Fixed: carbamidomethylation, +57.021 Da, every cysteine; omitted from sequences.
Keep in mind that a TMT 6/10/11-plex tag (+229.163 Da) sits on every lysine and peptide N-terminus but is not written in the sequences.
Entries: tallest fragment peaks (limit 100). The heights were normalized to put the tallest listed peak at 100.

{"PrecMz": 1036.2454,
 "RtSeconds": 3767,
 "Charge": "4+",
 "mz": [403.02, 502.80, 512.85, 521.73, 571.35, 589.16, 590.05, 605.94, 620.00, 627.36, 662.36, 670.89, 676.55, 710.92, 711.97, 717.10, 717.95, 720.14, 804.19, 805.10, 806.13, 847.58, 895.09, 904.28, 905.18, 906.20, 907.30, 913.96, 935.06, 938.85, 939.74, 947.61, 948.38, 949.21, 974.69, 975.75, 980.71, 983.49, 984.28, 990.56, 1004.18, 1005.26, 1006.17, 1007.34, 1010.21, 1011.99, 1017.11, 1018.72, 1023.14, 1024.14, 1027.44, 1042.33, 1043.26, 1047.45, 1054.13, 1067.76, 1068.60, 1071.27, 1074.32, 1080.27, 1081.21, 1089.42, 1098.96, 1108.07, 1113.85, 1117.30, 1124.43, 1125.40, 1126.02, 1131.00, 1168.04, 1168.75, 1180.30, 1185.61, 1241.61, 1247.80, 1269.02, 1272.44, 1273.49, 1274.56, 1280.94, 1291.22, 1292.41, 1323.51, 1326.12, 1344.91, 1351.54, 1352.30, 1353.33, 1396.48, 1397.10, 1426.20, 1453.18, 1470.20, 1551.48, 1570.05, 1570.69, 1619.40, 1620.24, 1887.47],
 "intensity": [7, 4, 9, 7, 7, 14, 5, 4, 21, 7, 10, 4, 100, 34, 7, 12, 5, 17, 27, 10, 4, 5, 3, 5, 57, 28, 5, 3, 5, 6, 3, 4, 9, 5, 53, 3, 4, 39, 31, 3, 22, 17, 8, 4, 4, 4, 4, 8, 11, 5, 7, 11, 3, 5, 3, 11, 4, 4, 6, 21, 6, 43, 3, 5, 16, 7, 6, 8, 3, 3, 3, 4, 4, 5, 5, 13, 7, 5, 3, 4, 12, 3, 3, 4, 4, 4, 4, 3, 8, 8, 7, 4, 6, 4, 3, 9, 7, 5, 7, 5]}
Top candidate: RPSFSS[+79.9663]APVISPASNSAPANSNSNSNSSLVTSQDAVER
Confidence: 45%
Lower-ranked matches: RPSFS[+79.9663]SAPVISPASNSAPANSNSNSNSSLVTSQDAVER (40%); RPS[+79.9663]FSSAPVISPASNSAPANSNSNSNSSLVTSQDAVER (15%)
Observed mass: 4140.952 Da
What each peak is, taking the likeliest candidate: 403.02 is y3, 589.16 is y5, 590.05 is y5 13C, 620.00 is b9^2, 627.36 is b10-H3PO4^2, 670.89 is b11-H3PO4^2, 676.55 is b10^2, 717.10 is y6, 717.95 is y6 13C, 720.14 is b11^2, 804.19 is y7 or b5, 905.18 is y8, 906.20 is y8 13C, 948.38 is b16^2 or y18^2, 983.49 is b17^2, 1004.18 is y9, 1005.26 is y9 13C, 1042.33 is b7, 1043.26 is b7 13C, 1067.76 is b19^2, 1080.27 is y21-NH3^2 or y21-H2O^2, 1089.42 is y21^2, 1117.30 is y10, 1351.54 is b10, 1570.05 is b30-H3PO4^2 or b29^2

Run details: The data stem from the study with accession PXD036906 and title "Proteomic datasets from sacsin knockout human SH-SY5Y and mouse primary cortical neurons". The sample was taken from Mus musculus. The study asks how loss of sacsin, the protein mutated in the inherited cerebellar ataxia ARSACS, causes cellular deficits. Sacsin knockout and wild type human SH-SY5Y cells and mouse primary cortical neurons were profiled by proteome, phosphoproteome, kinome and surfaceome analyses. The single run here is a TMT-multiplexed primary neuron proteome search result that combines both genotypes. Digestion enzyme: trypsin. The spectra were recorded with CID fragmentation. Fragment masses are of low resolution, good to about 0.5 m/z.